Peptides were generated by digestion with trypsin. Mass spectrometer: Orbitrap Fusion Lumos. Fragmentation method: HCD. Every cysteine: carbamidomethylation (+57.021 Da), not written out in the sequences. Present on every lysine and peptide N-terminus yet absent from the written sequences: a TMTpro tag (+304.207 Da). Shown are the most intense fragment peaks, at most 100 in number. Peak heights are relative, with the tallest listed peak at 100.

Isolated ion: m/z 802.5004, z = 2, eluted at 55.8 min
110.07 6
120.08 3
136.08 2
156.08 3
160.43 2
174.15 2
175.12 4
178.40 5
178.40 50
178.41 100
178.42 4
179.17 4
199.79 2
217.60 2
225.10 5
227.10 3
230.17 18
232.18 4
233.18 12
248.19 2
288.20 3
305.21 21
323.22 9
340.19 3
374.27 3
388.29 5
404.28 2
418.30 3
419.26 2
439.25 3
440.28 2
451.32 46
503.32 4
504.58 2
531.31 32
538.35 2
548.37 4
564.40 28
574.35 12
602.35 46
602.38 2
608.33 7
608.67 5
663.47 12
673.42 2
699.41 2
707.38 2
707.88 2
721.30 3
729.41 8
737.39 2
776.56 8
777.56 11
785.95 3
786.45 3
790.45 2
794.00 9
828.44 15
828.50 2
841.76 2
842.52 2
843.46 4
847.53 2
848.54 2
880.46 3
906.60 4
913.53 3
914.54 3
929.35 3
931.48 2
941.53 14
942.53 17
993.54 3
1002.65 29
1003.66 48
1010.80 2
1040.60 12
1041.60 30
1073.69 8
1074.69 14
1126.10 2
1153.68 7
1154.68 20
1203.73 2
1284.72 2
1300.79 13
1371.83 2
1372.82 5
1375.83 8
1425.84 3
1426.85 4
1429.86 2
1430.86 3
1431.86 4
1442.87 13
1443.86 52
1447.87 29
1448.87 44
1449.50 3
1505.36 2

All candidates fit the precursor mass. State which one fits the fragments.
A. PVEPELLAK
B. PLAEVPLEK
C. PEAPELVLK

(C)
The b and y ion matches total 2 for A, 2 for B and 13 for C.

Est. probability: 99%
What each peak is: cleaved tag = 305.21; int(PEL) = 340.19; a1+ = 374.27; int(PELV) = 439.25; y1+ = 451.32; a2+ = 503.32; b2+ = 531.31; y2+ = 564.40; a3+ = 574.35; b3+ = 602.35; y3+ = 663.47; b4+ = 699.41; y4+ = 776.56; b5+ = 828.44; a6+ = 913.53; a6+ iso1 = 914.54; b6+ = 941.53; y6+ = 1002.65; b7+ = 1040.60; y7+ = 1073.69; b8+ = 1153.68